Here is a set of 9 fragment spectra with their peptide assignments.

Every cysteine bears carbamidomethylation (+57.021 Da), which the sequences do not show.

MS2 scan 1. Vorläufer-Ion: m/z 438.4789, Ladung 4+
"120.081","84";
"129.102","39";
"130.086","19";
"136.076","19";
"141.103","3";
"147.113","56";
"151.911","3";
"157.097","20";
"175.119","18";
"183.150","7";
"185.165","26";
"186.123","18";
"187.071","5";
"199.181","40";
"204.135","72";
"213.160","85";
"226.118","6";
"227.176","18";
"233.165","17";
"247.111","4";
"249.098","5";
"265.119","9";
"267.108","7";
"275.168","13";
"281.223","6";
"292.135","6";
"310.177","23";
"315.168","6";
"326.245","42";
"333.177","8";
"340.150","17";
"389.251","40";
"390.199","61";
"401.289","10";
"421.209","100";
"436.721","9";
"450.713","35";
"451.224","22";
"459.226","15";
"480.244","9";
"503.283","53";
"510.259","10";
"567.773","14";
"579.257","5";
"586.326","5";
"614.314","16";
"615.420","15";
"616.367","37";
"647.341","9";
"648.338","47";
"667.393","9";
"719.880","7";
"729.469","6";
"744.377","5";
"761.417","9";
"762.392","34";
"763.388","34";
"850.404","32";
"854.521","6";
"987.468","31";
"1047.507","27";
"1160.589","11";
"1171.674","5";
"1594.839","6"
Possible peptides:
1. SPQHESLAHFLIGEGK selected as M+1 99%
Matched peaks: 120.081 is imm. F, 129.102 is y1-H2O, 130.086 is y1-NH3, 147.113 is y1, 157.097 is a2, 186.123 is y2-H2O, 204.135 is y2, 315.168 is y3-H2O, 333.177 is y3, 390.199 is y4, 503.283 is y5, 567.773 is b10(2+), 579.257 is b5, 586.326 is y11(2+), 616.367 is y6, 850.404 is b8, 987.468 is b9

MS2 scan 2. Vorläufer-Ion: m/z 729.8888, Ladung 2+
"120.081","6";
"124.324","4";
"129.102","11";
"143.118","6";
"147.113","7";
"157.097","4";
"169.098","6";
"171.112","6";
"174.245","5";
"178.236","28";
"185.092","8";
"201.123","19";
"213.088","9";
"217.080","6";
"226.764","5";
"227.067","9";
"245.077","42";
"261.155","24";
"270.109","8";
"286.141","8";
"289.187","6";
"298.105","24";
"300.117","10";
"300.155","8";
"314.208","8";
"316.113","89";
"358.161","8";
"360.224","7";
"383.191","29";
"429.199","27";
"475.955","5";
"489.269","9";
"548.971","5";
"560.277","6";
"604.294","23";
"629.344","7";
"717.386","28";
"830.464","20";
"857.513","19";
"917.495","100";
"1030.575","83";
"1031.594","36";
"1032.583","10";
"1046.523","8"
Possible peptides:
1. EN[+0.9840]AILSLIDEVNK 98%
Matched peaks: 129.102 is y1-H2O, 147.113 is y1, 201.123 is LS internal, 217.080 is a2, 227.067 is b2-H2O, 245.077 is b2, 261.155 is y2, 298.105 is b3-H2O, 300.155 is N[+0.9840]AI internal, 314.208 is ILS internal, 316.113 is b3, 358.161 is IDE internal, 360.224 is y3, 429.199 is b4, 489.269 is y4, 604.294 is y5, 717.386 is y6, 830.464 is y7, 917.495 is y8, 1030.575 is y9

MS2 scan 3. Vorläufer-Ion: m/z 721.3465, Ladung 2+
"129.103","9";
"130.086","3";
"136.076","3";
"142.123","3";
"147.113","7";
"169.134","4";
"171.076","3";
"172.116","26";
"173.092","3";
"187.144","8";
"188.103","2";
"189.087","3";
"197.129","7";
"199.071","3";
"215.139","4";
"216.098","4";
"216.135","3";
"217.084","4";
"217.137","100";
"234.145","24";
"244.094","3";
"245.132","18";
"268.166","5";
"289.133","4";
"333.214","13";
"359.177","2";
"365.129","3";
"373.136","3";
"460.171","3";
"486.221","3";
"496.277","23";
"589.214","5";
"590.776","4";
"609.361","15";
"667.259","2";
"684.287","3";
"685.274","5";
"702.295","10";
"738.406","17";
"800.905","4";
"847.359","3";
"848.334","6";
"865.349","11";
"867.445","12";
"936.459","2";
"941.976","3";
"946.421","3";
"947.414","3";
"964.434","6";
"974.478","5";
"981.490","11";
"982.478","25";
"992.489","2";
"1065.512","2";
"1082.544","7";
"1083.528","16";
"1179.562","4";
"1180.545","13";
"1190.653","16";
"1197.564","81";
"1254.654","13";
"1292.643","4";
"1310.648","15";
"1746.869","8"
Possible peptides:
1. MLNTN[+0.9840]EELYVSK 95%
Matched peaks: 129.103 is y1-H2O, 130.086 is y1-NH3, 136.076 is imm. Y, 147.113 is y1, 188.103 is NT-CO internal, 189.087 is TN[+0.9840]-CO internal, 199.071 is TN[+0.9840]-H2O internal, 216.098 is NT internal, 216.135 is y2-H2O, 217.084 is TN[+0.9840] internal, 217.137 is a2, 234.145 is y2, 245.132 is b2, 333.214 is y3, 359.177 is b3, 460.171 is NTN[+0.9840]E internal, 496.277 is y4, 590.776 is y10-NH3(2+), 609.361 is y5, 738.406 is y6, 867.445 is y7, 946.421 is b8, 982.478 is y8, 1065.512 is y9-H2O, 1083.528 is y9, 1179.562 is y10-H2O, 1180.545 is y10-NH3, 1197.564 is y10, 1292.643 is y11-H2O, 1310.648 is y11

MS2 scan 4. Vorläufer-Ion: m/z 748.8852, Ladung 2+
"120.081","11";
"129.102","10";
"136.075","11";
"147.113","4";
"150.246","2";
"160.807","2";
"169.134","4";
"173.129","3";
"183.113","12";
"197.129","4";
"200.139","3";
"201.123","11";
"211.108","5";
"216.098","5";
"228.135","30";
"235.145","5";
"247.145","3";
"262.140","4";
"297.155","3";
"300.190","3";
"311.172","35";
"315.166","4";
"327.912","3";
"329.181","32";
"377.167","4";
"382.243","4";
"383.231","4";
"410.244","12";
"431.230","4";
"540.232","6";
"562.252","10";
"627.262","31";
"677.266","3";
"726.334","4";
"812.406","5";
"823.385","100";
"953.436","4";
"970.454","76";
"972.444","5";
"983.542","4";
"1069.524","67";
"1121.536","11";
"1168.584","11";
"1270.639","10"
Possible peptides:
1. LNTVVFPVSYN[+0.9840]DK 99%
Matched peaks: 120.081 is imm. F, 129.102 is y1-H2O, 136.075 is imm. Y, 147.113 is y1, 169.134 is PV-CO internal, 173.129 is TV-CO internal, 183.113 is TV-H2O internal, 197.129 is PV internal, 200.139 is a2, 201.123 is TV internal, 211.108 is b2-NH3, 216.098 is NT internal, 228.135 is b2, 247.145 is VF internal, 262.140 is y2, 297.155 is NTV-H2O internal, 300.190 is TVV internal, 311.172 is b3-H2O, 315.166 is NTV internal, 329.181 is b3, 377.167 is y3, 410.244 is b4-H2O, 431.230 is FPVS internal, 540.232 is y4, 562.252 is PVSYN[+0.9840] internal, 627.262 is y5, 726.334 is y6, 823.385 is y7, 953.436 is y8-NH3, 970.454 is y8, 1069.524 is y9, 1168.584 is y10

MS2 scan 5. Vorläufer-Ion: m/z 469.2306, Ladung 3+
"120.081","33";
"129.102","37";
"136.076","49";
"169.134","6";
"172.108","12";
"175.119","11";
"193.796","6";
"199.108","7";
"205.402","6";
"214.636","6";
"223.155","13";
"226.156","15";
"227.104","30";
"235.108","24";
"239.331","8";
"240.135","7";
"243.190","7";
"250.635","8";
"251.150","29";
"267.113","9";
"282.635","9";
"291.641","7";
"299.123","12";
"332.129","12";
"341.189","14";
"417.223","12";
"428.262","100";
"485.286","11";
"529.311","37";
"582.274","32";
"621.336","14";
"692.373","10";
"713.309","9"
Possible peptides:
1. HLPSM[+15.9949]MYTPVGR selected as M+1 90%
2. HLPSMM[+15.9949]YTPVGR selected as M+1 5%
Matched peaks under the best match: 136.076 is imm. Y, 175.119 is y1, 199.108 is TP internal, 214.636 is y4(2+), 223.155 is a2, 251.150 is b2, 282.635 is b5-H2O(2+), 291.641 is b5(2+), 332.129 is PSM[+15.9949] internal, 417.223 is b4-H2O, 428.262 is y4, 529.311 is y5, 582.274 is b5, 692.373 is y6, 713.309 is b6

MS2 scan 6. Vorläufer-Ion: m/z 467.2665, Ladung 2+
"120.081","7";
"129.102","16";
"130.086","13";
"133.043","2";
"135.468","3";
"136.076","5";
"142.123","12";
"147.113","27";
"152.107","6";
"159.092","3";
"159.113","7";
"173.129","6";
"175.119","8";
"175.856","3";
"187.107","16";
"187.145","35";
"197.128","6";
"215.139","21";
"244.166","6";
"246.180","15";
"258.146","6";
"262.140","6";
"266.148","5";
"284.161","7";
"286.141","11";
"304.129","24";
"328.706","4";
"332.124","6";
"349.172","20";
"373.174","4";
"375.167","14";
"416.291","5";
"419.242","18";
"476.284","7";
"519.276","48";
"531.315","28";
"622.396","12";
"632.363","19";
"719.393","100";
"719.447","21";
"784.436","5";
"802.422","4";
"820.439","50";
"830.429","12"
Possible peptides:
1. LTSLGLSDK 99%
Matched peaks: 129.102 is y1-H2O, 130.086 is y1-NH3, 147.113 is y1, 187.145 is a2, 197.128 is b2-H2O, 215.139 is b2, 258.146 is SLG internal, 262.140 is y2, 284.161 is b3-H2O, 349.172 is y3, 373.174 is GLSD internal, 519.276 is y5, 632.363 is y6, 719.393 is y7, 802.422 is y8-H2O, 820.439 is y8

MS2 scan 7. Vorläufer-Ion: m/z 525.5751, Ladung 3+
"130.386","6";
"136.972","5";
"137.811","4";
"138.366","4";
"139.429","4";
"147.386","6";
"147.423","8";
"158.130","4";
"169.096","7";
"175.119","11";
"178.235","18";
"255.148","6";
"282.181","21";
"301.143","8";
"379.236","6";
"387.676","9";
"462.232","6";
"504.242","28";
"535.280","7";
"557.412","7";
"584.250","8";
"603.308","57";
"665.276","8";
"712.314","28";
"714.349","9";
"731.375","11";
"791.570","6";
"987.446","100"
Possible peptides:
1. VHEAM[+15.9949]QMQVEAER selected as M+1 95%
Matched peaks: 175.119 is y1, 504.242 is y4, 584.250 is b5, 603.308 is y5, 712.314 is b6, 714.349 is y6-NH3, 731.375 is y6

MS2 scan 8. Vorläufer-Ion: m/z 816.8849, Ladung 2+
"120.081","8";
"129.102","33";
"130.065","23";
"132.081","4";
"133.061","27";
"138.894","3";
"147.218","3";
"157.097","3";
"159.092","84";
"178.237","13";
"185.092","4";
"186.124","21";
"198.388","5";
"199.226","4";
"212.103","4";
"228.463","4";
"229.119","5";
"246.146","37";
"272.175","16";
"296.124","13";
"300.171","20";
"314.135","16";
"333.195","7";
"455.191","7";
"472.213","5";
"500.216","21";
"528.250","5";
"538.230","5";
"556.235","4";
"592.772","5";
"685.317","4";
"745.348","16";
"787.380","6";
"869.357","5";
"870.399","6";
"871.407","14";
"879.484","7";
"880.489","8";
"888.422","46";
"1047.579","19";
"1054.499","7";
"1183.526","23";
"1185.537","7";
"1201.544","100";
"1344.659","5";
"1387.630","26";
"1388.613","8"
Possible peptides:
1. FGKPNENTPSEWLN 90%
Matched peaks: 120.081 is imm. F, 133.061 is y1, 157.097 is PS-CO internal, 159.092 is imm. W, 185.092 is PS internal, 186.124 is GK internal, 212.103 is PN internal, 229.119 is y2-NH3, 246.146 is y2, 272.175 is WL-CO internal, 296.124 is PSE-H2O internal, 300.171 is WL internal, 314.135 is PSE internal, 333.195 is b3, 455.191 is PNEN internal, 500.216 is PSEW internal, 528.250 is b10-NH3(2+), 556.235 is PNENT internal, 592.772 is b11-NH3(2+), 685.317 is b12-H2O(2+), 745.348 is y6, 787.380 is b7, 870.399 is b8-H2O, 871.407 is b8-NH3, 888.422 is b8, 1054.499 is b10-H2O, 1183.526 is b11-H2O, 1185.537 is y10-H2O, 1201.544 is b11, 1387.630 is b12

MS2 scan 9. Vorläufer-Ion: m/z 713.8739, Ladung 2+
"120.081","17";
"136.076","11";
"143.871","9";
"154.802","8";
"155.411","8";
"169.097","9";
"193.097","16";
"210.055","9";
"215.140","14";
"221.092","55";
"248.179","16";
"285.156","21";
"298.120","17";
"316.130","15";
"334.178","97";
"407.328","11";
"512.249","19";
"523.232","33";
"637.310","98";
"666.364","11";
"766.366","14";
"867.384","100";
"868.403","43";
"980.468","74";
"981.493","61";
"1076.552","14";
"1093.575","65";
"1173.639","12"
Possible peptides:
1. GYLLLTEPW[+31.9898]FR 85%
Matched peaks: 120.081 is imm. F, 136.076 is imm. Y, 193.097 is a2, 215.140 is LT internal, 221.092 is b2, 316.130 is PW[+31.9898] internal, 334.178 is b3, 523.232 is y3-NH3, 637.310 is y4, 766.366 is y5, 867.384 is y6, 980.468 is y7, 1076.552 is y8-NH3, 1093.575 is y8

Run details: Species listed for the study: Spodoptera frugiperda and Trichoplusia ni. Digest: trypsin. Where isotope peaks gave a fragment's charge, it was converted to its singly charged m/z.